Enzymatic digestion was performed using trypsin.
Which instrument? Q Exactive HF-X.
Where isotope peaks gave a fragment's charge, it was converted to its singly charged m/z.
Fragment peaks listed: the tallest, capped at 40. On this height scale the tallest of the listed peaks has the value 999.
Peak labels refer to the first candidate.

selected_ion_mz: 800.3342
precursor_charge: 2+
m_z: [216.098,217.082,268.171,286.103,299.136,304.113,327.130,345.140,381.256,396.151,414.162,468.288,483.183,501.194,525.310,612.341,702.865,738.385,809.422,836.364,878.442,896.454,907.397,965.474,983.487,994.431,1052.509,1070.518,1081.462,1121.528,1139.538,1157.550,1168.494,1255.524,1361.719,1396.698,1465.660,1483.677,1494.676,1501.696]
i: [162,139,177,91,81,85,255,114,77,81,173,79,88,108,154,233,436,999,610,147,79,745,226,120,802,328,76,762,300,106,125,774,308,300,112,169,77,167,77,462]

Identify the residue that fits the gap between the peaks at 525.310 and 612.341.
Delta = 87.031; match: serine (S) (residue mass 87.032).

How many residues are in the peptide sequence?
Number of residues: 17.

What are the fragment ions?
268.171 [y2], 381.256 [y3], 468.288 [y4], 525.310 [y5], 612.341 [y6], 836.364 [y8], 907.397 [y9], 994.431 [y10], 1081.462 [y11], 1168.494 [y12], 1255.524 [y13], 216.098 [b3], 345.140 [b4], 738.385 [y8-H3PO4], 809.422 [y9-H3PO4], 896.454 [y10-H3PO4], 983.487 [y11-H3PO4], 1070.518 [y12-H3PO4], 1157.550 [y13-H3PO4], 327.130 [b4-H2O], 414.162 [b5-H2O], 501.194 [b6-H2O], 217.082 [internal SE], 286.103 [internal SES-H2O], 304.113 [internal SES]

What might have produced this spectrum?
AGSESSSSAGS(+79.97)SGSLSR(+6.02) [strong]